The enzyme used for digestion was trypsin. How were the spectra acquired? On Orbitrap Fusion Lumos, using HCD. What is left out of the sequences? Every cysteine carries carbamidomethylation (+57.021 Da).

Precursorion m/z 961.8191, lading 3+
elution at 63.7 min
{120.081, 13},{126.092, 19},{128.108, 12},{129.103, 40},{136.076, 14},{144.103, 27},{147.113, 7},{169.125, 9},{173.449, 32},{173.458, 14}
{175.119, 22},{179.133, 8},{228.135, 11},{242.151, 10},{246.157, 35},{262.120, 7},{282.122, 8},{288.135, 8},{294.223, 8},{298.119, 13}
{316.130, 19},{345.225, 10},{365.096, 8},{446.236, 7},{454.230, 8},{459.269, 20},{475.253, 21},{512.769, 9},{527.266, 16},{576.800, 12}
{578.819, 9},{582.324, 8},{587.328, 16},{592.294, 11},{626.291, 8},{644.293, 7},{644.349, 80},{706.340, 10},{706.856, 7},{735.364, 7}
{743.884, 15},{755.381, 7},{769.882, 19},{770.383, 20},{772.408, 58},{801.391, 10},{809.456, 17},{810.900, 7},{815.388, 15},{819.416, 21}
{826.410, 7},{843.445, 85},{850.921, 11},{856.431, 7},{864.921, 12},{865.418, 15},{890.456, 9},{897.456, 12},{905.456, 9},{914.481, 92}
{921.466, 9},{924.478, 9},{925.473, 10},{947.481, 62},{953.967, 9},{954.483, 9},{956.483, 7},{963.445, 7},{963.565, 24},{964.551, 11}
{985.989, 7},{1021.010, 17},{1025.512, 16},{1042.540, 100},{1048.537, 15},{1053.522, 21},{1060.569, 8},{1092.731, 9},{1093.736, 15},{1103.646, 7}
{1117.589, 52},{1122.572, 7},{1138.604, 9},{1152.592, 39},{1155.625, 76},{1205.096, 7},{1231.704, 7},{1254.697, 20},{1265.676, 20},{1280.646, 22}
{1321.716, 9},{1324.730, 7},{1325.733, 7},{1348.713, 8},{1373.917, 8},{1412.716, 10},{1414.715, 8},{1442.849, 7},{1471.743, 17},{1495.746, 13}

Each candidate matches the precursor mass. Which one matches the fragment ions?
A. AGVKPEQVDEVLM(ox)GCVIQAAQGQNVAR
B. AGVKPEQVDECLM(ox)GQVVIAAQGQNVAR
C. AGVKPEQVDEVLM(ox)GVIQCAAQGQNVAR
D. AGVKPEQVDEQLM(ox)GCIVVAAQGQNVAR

Choice A, AGVKPEQVDEVLM(ox)GCVIQAAQGQNVAR. Matching the b and y ions to the spectrum gives 30 for A, 16 for B, 24 for C and 16 for D.

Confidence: 0.99
Fragment matches:
ion	m/z
y1	175.119
b3	228.135
internal-IQ	242.151
y2	246.157
y3	345.225
internal-M(ox)GC	365.096
b9-17^2	454.230
y4	459.269
b10^2	527.266
b11^2	576.800
b6	582.324
y5	587.328
y6	644.349
b13^2	706.856
b14^2	735.364
y7-17	755.381
y7	772.408
b8	809.456
b15^2	815.388
y8	843.445
b16^2	864.921
b16^2 iso1	865.418
y9-17	897.456
y9	914.481
b17^2	921.466
b9	924.478
b19^2	1021.010
y10-17	1025.512
y10	1042.540
b10	1053.522
y11-17	1138.604
b11	1152.592
y11	1155.625
y12	1254.697
b12	1265.676
b13-64	1348.713
b13	1412.716
y13	1414.715
y14	1471.743